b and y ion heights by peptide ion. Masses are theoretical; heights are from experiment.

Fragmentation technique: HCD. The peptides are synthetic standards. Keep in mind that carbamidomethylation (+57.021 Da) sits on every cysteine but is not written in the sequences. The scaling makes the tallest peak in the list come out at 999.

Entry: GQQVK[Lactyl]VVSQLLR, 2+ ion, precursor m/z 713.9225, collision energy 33
175.119; 385 (y1),
186.087; 270 (b2),
288.203; 242 (y2),
314.146; 387 (b3),
401.287; 71 (y3),
413.214; 133 (b4),
529.346; 60 (y4),
613.330; 38 (b5),
616.378; 452 (y5),
712.399; 38 (b6),
715.446; 553 (y6),
814.515; 684 (y7),
1014.631; 999 (y8),
1113.699; 460 (y9),
1241.758; 224 (y10)

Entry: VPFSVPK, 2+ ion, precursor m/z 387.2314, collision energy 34
147.113; 295 (y1),
197.128; 73 (b2),
244.166; 999 (y2),
337.697; 304 (y6 2+),
343.234; 51 (y3),
430.266; 159 (y4),
431.229; 104 (b4),
577.334; 254 (y5),
674.387; 64 (y6)

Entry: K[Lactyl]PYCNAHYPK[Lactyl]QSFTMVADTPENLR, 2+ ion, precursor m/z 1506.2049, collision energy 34
175.119; 197 (y1),
298.176; 73 (b2),
402.246; 168 (y3),
461.239; 153 (b3),
628.341; 351 (y5),
729.389; 999 (y6),
844.416; 113 (y7),
1305.586; 98 (b21 2+),
1608.769; 82 (y14),
1905.938; 422 (y16)

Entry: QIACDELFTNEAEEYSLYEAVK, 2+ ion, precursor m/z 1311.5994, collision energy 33
147.113; 523 (y1),
242.150; 635 (b2),
246.181; 374 (y2),
313.187; 942 (b3),
317.218; 609 (y3),
446.261; 562 (y4),
609.324; 999 (y5),
717.287; 327 (b6),
722.408; 427 (y6),
809.440; 668 (y7),
972.504; 480 (y8),
1101.546; 575 (y9),
1230.589; 315 (y10),
1301.626; 446 (y11),
1430.669; 371 (y12),
1544.712; 359 (y13),
1645.759; 578 (y14),
1792.828; 410 (y15)

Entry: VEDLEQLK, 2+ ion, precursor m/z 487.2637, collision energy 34
147.113; 813 (y1),
229.118; 889 (b2),
260.197; 292 (y2),
344.145; 131 (b3),
373.208; 89 (y6 2+),
388.255; 990 (y3),
517.298; 267 (y4),
630.382; 535 (y5),
745.409; 999 (y6),
874.452; 410 (y7)

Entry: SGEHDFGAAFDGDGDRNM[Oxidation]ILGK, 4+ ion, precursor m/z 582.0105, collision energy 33
145.061; 48 (b2),
147.113; 332 (y1),
204.134; 641 (y2),
317.218; 344 (y3),
401.162; 81 (b8 2+),
411.162; 96 (b4),
424.245; 43 (y7 2+),
430.302; 61 (y4),
510.269; 329 (y9 2+),
526.189; 163 (b5),
567.782; 52 (y10 2+),
596.293; 695 (y11 2+),
653.806; 711 (y12 2+),
673.258; 155 (b6),
727.341; 400 (y13 2+),
730.279; 541 (b7),
762.859; 82 (y14 2+),
801.316; 999 (b8),
872.353; 649 (b9)

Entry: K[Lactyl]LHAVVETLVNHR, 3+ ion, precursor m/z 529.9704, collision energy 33
156.593; 11 (y2 2+),
175.119; 265 (y1),
213.614; 32 (y3 2+),
261.655; 18 (b4 2+),
263.148; 92 (y4 2+),
311.190; 45 (b5 2+),
312.178; 120 (y2),
314.207; 49 (b2),
319.690; 103 (y5 2+),
360.724; 31 (b6 2+),
370.214; 66 (y6 2+),
425.245; 44 (b7 2+),
426.221; 670 (y3),
434.735; 22 (y7 2+),
451.266; 176 (b3),
475.769; 71 (b8 2+),
484.270; 17 (y8 2+),
522.303; 309 (b4),
525.289; 999 (y4),
569.322; 12 (y10 2+),
621.372; 565 (b5),
637.852; 84 (y11 2+),
638.373; 398 (y5),
638.867; 12 (b11 2+),
720.440; 386 (b6),
739.421; 430 (y6),
849.483; 333 (b7),
868.464; 196 (y7),
950.531; 235 (b8),
967.532; 79 (y8),
1063.615; 34 (b9),
1066.600; 66 (y9),
1137.637; 46 (y10)

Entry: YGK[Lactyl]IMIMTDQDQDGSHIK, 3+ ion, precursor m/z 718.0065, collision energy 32
147.113; 585 (y1),
211.108; 86 (b3 2+),
221.092; 164 (b2),
260.197; 260 (y2),
271.158; 16 (y5 2+),
397.256; 237 (y3),
421.208; 999 (b3),
450.215; 82 (y8 2+),
514.244; 100 (y9 2+),
534.292; 301 (b4),
541.309; 325 (y5),
563.270; 26 (b9 2+),
571.757; 35 (y10 2+),
622.281; 268 (y11 2+),
656.336; 239 (y6),
665.333; 470 (b5),
687.801; 270 (y12 2+),
744.343; 126 (y13 2+),
778.417; 207 (b6),
784.395; 342 (y7),
809.864; 91 (y14 2+),
899.422; 399 (y8),
1003.453; 53 (b17 2+),
1027.480; 193 (y9),
1142.507; 244 (y10),
1243.555; 441 (y11),
1374.595; 217 (y12),
1618.720; 42 (y14)

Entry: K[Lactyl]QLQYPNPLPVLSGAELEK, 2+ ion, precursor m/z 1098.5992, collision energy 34
147.113; 121 (y1),
329.182; 999 (b2),
389.239; 86 (y3),
442.266; 480 (b3),
518.282; 65 (y4),
570.325; 197 (b4),
646.341; 126 (y6),
733.373; 300 (y7),
733.388; 300 (b5),
846.457; 200 (y8),
1042.578; 842 (y10),
1155.662; 88 (y11),
1252.715; 309 (y12),
1463.810; 490 (y14),
1463.826; 490 (b12),
1626.874; 84 (y15)

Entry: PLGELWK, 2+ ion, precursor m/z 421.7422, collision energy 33
147.113; 370 (y1),
211.144; 271 (b2),
268.166; 137 (b3),
333.192; 999 (y2),
397.208; 383 (b4),
446.276; 284 (y3),
510.292; 117 (b5),
575.319; 50 (y4),
632.340; 860 (y5),
745.424; 775 (y6)

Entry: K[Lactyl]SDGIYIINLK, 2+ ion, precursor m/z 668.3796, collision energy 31
147.113; 938 (y1),
260.197; 999 (y2),
287.148; 43 (b5 2+),
288.155; 437 (b2),
374.240; 282 (y3),
403.182; 250 (b3),
460.204; 224 (b4),
487.324; 322 (y4),
573.288; 155 (b5),
600.408; 108 (y5),
736.351; 24 (b6),
763.471; 269 (y6),
849.435; 64 (b7),
876.555; 6 (y7),
933.577; 155 (y8),
962.519; 11 (b8),
1048.604; 256 (y9),
1135.636; 265 (y10),
1189.646; 7 (b10)